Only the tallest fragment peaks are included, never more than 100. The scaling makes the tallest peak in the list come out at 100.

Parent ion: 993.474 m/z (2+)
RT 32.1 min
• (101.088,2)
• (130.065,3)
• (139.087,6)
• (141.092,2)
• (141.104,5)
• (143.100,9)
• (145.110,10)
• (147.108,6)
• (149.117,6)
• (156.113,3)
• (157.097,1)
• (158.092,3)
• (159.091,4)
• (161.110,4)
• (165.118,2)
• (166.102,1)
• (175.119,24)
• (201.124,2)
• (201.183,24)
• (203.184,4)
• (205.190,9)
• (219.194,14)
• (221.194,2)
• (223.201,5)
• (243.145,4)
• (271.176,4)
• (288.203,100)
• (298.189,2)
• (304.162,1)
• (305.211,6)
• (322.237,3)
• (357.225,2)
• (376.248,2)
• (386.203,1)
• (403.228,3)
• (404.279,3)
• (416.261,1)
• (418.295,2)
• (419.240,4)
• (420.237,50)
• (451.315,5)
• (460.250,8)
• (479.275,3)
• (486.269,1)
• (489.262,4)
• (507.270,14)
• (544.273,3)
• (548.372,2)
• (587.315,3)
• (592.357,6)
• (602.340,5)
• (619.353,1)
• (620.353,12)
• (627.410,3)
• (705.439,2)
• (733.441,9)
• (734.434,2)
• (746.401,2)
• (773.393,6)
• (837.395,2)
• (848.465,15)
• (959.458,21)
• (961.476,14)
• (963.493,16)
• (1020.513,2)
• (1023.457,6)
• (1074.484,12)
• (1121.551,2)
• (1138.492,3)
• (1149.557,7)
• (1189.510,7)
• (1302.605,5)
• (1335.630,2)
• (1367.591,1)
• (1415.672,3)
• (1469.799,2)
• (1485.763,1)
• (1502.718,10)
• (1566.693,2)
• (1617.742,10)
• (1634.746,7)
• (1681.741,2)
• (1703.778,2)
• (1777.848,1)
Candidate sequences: {"[iTRAQ8plex]-DSLLDDGEWTM[Oxidation]DIR": "99%"}
Modifications: an iTRAQ 8-plex tag on the N-terminus and oxidation on M11; Molecular formula: C77[13C]7H132N21[15N]O31S; Cleavages seen: 12 of 13; Order not fixed by the main ion series: T10-M11
Peak labels: {"158.092": "y1-NH3", "159.091": "immonium W", "175.119": "y1", "201.124": "int. SL", "271.176": "y2-NH3", "288.203": "y2", "305.211": "whole tag", "386.203": "y3-NH3", "403.228": "y3", "420.237": "b1", "479.275": "a2", "486.269": "y4-CH4SO", "489.262": "b2-H2O", "507.270": "b2", "587.315": "y5-CH4SO", "592.357": "a3", "602.340": "b3-H2O", "620.353": "b3", "705.439": "a4", "733.441": "b4", "773.393": "y6-CH4SO", "837.395": "y6", "848.465": "b5", "959.458": "y8-CH4SO", "961.476": "precursor-CH4SO++", "963.493": "b6", "1020.513": "b7", "1023.457": "y8", "1074.484": "y9-CH4SO", "1138.492": "y9", "1149.557": "b8", "1189.510": "y10-CH4SO", "1335.630": "b9", "1415.672": "y12-CH4SO", "1502.718": "y13-CH4SO", "1566.693": "y13", "1634.746": "b12-CH4SO"}

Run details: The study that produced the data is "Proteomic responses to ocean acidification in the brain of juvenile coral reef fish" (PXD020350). Organism of origin: Acanthochromis polyacanthus. Experimental condition: material: whole brain; time: juvenile, 5 weeks old; extract: protein, tryptic peptides, SCX fractionated; mixed channels: control and elevated CO2 (short-term, long-term, inter-generational) for sensitive and tolerant parental phenotypes. Enzymatic digestion was performed using trypsin. Spectrometer: Q Exactive HF.